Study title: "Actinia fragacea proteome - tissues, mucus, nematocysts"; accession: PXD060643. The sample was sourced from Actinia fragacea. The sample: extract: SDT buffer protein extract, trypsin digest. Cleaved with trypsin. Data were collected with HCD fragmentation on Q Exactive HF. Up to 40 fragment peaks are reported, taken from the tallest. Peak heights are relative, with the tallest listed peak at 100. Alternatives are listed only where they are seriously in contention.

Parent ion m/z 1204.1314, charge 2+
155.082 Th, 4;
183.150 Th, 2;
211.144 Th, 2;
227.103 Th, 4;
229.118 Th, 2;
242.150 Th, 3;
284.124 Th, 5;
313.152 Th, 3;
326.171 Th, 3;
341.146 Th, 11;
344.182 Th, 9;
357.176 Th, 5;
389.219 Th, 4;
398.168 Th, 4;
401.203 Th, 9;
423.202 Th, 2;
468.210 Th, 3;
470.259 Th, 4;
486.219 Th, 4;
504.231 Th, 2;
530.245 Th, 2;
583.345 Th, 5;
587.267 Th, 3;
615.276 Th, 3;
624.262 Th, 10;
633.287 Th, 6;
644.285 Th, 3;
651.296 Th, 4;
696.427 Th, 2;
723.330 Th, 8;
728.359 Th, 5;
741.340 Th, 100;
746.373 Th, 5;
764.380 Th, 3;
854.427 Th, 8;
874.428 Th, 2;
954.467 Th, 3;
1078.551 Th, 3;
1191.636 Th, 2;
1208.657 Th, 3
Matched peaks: none
Call: unknown